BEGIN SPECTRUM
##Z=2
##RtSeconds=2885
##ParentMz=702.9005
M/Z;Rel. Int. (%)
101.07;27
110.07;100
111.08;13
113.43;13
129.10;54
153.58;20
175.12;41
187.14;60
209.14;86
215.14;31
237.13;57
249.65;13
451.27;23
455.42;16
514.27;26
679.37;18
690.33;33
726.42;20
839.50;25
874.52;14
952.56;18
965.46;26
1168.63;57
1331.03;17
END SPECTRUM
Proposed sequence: HVDTLLVIPNQR [90%]
PTMs: none
Calculated mass: 1403.7885 Da
Error: -1.5 ppm
Intensity explained: 68%
Source protein: Cell division protein FtsZ (ftsZ, A0A0K2G883)
Observed mass: 1403.786 Da
Interpreted peaks: 101.07 (immonium Q) | 110.07 (immonium H) | 175.12 (y(1)) | 187.14 (TL-CO internal) | 209.14 (a(2)) | 215.14 (TL internal) | 237.13 (b(2)) | 514.27 (y(4)) | 679.37 (b(6)) | 726.42 (y(6)) | 839.50 (y(7)) | 1168.63 (y(10))

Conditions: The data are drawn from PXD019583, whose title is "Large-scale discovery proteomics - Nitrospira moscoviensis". The sample material stems from Nitrospira moscoviensis. Digest: trypsin. Analysis was carried out on Q Exactive.